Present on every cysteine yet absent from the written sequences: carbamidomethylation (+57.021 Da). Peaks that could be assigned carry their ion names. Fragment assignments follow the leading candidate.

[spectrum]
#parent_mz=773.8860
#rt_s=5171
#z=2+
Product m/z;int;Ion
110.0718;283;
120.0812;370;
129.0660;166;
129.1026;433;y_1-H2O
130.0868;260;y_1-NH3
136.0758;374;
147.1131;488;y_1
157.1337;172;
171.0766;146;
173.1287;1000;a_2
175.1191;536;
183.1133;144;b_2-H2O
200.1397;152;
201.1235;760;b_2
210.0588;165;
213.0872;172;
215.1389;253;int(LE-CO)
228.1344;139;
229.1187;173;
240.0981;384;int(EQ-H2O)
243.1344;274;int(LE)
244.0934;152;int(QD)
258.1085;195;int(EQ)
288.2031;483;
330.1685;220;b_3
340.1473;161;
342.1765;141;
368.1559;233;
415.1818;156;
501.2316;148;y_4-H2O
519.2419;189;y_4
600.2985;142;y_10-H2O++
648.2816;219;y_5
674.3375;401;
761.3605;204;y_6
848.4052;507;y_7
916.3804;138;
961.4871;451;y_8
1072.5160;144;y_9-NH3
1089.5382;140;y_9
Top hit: SLEQQLSLEEQDK
Posterior probability: 99%
Competing matches: none found
PTMs: none | Mass error: +3.4 ppm | Explained intensity: 60% | Cleavages seen: 9 of 12 | From protein: Non-muscle myosin heavy chain II (nmy-2, Q22869) | Organism: Caenorhabditis elegans | Neutral mass: 1545.757 Da

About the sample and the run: Species listed for the study: Caenorhabditis elegans and Homo sapiens. Digestion: trypsin. MS2 spectra: HCD, acquired on Q Exactive HF.